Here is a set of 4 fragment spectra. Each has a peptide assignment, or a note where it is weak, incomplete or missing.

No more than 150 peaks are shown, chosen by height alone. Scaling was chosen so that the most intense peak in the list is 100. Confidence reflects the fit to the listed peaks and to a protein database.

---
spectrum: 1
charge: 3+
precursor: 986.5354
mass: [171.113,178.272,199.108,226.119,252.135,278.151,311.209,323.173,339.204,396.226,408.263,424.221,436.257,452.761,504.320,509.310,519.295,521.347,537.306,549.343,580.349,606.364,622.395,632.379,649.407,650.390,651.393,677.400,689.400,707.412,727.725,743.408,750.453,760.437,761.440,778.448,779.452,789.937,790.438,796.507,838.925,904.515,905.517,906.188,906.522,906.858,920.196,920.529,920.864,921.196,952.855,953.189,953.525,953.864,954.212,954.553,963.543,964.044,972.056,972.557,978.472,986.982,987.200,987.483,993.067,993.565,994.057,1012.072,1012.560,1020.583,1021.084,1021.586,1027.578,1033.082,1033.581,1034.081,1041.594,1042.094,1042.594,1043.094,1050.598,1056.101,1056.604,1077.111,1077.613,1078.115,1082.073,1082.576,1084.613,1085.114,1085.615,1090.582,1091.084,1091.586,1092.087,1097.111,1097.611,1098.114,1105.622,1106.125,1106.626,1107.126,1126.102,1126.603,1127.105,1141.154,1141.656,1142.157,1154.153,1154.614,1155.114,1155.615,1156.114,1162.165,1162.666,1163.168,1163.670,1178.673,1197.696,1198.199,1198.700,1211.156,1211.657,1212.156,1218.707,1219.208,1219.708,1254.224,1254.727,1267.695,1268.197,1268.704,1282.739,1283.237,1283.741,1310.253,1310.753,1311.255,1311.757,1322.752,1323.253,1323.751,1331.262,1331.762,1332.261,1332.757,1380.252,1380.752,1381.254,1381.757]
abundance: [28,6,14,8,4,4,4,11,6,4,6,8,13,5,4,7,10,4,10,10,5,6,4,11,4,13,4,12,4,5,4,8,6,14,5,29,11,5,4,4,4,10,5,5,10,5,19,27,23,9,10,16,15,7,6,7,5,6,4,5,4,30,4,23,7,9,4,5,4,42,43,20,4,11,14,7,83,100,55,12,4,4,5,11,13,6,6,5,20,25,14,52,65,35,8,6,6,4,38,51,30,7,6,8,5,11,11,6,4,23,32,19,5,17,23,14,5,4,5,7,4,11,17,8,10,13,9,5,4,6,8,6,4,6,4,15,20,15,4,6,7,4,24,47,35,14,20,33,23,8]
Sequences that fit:
* TPPGALLGAPPPLVPAPRPSS[Phospho]PPRGPGPAR (0.85)
* TPPGALLGAPPPLVPAPRPS[Phospho]SPPRGPGPAR (0.10)
Calculated monoisotopic mass: 2956.5800 Da; Precursor error: +1.5 ppm; Bonds covered: 10 of 29; Residues whose order the peaks leave open: P3-A5, P12-V14, P15-S21, P22-R30
What each peak is (top candidate): a2+ = 171.113; b2+ = 199.108; int(PGA) = 226.119; int(PPG) = 252.135; b3-H2O+ = 278.151; int(PPGA) = 323.173; int(PGAL) = 339.204; a5+ = 396.226; b5+ = 424.221; int(PPGAL) = 436.257; y9++ = 452.761; int(PPPLV) = 504.320; a6+ = 509.310; b6-H2O+ = 519.295; b6+ = 537.306; int(PPGALL) = 549.343; a7+ = 622.395; b7-H2O+ = 632.379; b7+ = 650.390; b7+ iso1 = 651.393; b8-H2O+ = 689.400; b8+ = 707.412; a9+ = 750.453; b9-H2O+ = 760.437; b9-H2O+ iso1 = 761.440; b9+ = 778.448; b9+ iso1 = 779.452; y16-H3PO4++ = 789.937; y16-H3PO4++ iso1 = 790.438; y16++ = 838.925; y9+ = 904.515; y9+ iso1 = 905.517; y29+++ = 952.855; y29+++ iso1 = 953.189; y29+++ iso2 = 953.525; y29+++ iso3 = 953.864; b11+ = 972.557; y20-H3PO4++ = 993.067; y20-H3PO4++ iso1 = 993.565; y20-H3PO4++ iso2 = 994.057; y21-H3PO4++ = 1041.594; y21-H3PO4++ iso1 = 1042.094; y21-H3PO4++ iso2 = 1042.594; y21-H3PO4++ iso3 = 1043.094; y22-H3PO4++ = 1077.111; y22-H3PO4++ iso1 = 1077.613; y22-H3PO4++ iso2 = 1078.115; y21-NH3++ = 1082.073; y21-NH3++ iso1 = 1082.576; y21++ = 1090.582; y21++ iso1 = 1091.084; y21++ iso2 = 1091.586; y21++ iso3 = 1092.087; y23-H3PO4++ = 1105.622; y23-H3PO4++ iso1 = 1106.125; y23-H3PO4++ iso2 = 1106.626; y23-H3PO4++ iso3 = 1107.126; y22++ = 1126.102; y22++ iso1 = 1126.603; y22++ iso2 = 1127.105; y23++ = 1154.614; y23++ iso1 = 1155.114; y23++ iso2 = 1155.615; y23++ iso3 = 1156.114; y24-H3PO4++ = 1162.165; y24-H3PO4++ iso1 = 1162.666; y24-H3PO4++ iso2 = 1163.168; y24-H3PO4++ iso3 = 1163.670; y24++ = 1211.156; y24++ iso1 = 1211.657; y24++ iso2 = 1212.156; y25-H3PO4++ = 1218.707; y25-H3PO4++ iso1 = 1219.208; y25-H3PO4++ iso2 = 1219.708; y26-H3PO4++ = 1254.224; y26-H3PO4++ iso1 = 1254.727; y25++ = 1267.695; y25++ iso1 = 1268.197; y25++ iso2 = 1268.704; y27-H3PO4++ = 1282.739; y27-H3PO4++ iso1 = 1283.237; y27-H3PO4++ iso2 = 1283.741; y28-H3PO4++ = 1331.262; y28-H3PO4++ iso1 = 1331.762; y28-H3PO4++ iso2 = 1332.261; y28-H3PO4++ iso3 = 1332.757; y28++ = 1380.252; y28++ iso1 = 1380.752; y28++ iso2 = 1381.254; y28++ iso3 = 1381.757

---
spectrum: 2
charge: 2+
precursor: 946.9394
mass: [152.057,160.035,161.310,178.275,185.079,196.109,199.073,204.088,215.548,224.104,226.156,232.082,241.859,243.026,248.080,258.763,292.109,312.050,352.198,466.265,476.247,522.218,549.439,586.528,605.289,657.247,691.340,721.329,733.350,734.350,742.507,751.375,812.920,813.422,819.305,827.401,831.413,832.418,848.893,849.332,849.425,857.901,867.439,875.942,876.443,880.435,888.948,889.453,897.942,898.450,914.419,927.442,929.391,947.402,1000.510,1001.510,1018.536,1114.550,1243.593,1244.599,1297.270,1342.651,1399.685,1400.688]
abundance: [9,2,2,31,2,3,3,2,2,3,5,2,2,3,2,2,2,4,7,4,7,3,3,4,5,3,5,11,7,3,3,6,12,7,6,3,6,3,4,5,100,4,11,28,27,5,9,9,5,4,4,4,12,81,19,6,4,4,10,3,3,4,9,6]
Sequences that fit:
* TS[Phospho]PKGVENPAVQESNQK (0.70)
* T[Phospho]SPKGVENPAVQESNQK (0.25)
What each peak is (top candidate): y4+ = 476.247; y5+ = 605.289; y13-H2O++ = 691.340; y6+ = 733.350; y6+ iso1 = 734.350; y15++ = 812.920; y15++ iso1 = 813.422; y9+ = 1000.510; y9+ iso1 = 1001.510; y10+ = 1114.550; y11+ = 1243.593; y11+ iso1 = 1244.599; y12+ = 1342.651; y13+ = 1399.685; y13+ iso1 = 1400.688

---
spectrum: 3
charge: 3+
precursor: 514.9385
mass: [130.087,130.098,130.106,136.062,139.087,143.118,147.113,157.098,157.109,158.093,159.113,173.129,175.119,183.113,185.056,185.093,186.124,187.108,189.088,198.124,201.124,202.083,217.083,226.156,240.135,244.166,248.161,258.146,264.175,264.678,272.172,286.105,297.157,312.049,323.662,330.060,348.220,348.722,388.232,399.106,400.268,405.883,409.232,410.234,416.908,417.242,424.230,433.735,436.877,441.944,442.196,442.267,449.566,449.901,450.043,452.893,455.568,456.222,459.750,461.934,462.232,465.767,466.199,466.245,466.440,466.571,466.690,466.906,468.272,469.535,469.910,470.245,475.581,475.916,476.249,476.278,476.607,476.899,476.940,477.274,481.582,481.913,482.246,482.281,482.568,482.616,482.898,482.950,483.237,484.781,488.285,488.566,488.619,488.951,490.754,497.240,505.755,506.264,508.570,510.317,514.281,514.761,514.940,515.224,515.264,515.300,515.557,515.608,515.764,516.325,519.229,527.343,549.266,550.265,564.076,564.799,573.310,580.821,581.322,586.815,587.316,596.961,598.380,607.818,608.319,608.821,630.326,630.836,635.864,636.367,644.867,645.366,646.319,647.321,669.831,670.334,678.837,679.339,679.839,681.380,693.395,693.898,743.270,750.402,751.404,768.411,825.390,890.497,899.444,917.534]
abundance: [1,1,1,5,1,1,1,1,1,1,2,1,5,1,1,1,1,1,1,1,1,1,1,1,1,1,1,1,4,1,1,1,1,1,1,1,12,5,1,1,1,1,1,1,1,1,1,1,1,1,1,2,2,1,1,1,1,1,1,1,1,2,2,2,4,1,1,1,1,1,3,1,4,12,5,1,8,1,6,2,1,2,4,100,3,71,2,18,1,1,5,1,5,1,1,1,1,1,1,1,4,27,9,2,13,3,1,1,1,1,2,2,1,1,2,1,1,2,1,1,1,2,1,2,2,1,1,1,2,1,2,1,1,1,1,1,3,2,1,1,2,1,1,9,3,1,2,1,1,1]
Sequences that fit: not identified

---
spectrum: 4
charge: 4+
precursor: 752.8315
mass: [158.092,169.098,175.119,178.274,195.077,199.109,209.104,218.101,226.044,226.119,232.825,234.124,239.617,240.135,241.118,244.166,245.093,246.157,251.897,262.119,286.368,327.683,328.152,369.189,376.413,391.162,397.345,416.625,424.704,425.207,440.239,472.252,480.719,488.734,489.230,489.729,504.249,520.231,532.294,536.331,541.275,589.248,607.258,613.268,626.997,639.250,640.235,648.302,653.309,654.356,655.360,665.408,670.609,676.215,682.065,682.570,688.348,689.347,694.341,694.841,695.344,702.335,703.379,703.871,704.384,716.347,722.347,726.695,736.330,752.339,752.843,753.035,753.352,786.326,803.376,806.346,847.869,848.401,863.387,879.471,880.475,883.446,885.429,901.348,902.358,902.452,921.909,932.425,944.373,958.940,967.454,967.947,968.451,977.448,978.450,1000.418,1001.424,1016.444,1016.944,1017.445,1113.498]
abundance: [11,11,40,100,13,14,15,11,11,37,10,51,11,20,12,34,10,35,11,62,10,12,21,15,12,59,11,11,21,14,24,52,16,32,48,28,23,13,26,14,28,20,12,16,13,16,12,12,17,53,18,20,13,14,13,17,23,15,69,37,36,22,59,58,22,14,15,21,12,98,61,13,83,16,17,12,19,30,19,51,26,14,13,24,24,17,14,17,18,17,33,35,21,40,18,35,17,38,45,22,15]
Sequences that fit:
* HAHSSSLQQAASRS[Phospho]PSFGDPQLS[Phospho]PEAR (0.60)
* HAHSSSLQQAASRSPS[Phospho]FGDPQLS[Phospho]PEAR (0.25)
* HAHSSSLQQAAS[Phospho]RSPSFGDPQLS[Phospho]PEAR (0.15)
What each peak is (top candidate): y1-NH3+ = 158.092; y1+ = 175.119; b2+ = 209.104; y2+ = 246.157; y6-H3PO4++ = 327.683; b3-H2O+ = 328.152; b8++ = 424.704; b8++ iso1 = 425.207; y8-H3PO4++ = 440.239; y4+ = 472.252; y8-NH3++ = 480.719; b9++ = 488.734; y8++ = 489.230; y8++ iso1 = 489.729; b5+ = 520.231; y5-H3PO4+ = 541.275; b6-H2O+ = 589.248; b6+ = 607.258; y5+ = 639.250; y6-H3PO4+ = 654.356; y6-H3PO4+ iso1 = 655.360; b7-H2O+ = 702.335; parent++++ = 752.843; b16-H2O++ = 847.869; b8+ = 848.401; y8-H3PO4+ = 879.471; y8-H3PO4+ iso1 = 880.475; b17-NH3++ = 921.909; y17-H3PO4++ = 932.425; b19-H3PO4++ = 967.454; b19-H3PO4++ iso1 = 967.947; b19-H3PO4++ iso2 = 968.451; y8+ = 977.448; y8+ iso1 = 978.450; b19++ = 1016.444; b19++ iso1 = 1016.944; b19++ iso2 = 1017.445

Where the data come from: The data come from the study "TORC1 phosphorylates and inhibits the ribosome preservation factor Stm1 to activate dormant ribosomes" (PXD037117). The study covers Saccharomyces cerevisiae and Homo sapiens. The study asks how TORC1 controls dormant ribosomes held by the preservation factor Stm1 under rapamycin or nitrogen starvation, and whether TORC1 phosphorylates Stm1 on re-feeding; the mammalian ortholog SERBP1 is also studied. Spectra were acquired on Orbitrap Fusion Lumos.